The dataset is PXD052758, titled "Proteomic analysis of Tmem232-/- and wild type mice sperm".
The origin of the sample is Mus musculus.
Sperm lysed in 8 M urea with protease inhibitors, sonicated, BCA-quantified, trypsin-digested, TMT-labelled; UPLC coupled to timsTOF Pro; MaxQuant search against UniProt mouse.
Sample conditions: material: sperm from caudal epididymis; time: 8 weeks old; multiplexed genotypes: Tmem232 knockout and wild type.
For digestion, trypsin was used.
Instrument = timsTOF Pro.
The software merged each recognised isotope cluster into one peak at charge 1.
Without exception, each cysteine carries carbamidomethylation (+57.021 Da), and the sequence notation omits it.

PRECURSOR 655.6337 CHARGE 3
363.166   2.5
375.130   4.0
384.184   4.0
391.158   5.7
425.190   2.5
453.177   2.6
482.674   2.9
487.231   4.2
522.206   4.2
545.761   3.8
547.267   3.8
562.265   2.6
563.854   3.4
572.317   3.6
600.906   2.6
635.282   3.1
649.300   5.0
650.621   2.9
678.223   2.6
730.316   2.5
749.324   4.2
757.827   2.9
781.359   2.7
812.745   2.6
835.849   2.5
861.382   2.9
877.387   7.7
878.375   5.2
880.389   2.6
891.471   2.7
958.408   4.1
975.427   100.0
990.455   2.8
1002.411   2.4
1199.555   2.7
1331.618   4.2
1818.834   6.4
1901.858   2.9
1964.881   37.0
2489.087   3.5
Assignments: y5 = 649.30; y7 = 878.38; y8 = 975.43; b3 = 391.16; b4 = 522.21; b5 = 635.28; b6 = 749.32; b7 = 877.39; b8 = 990.46; y8-NH3 = 958.41; y10-NH3 = 1199.56; a3 = 363.17; precursor = 1964.88; internal-N(deam)QM = 375.13; internal-QMLN = 487.23
Top candidate: FN(deam)QMLNQIPNDYHSSR
Match confidence: 85%
Also possible: FNQ(deam)MLNQIPNDYHSSR - 10%
Chemical formula: C84H125N25O28S | Mass error: -2.7 ppm | Matched intensity: 71% | From protein: Collagen alpha-1(XII) chain (Col12a1, Q60847) | Taxon: Mus musculus | Order taken from the database: F1-Q3, N10-D11, Y12-R16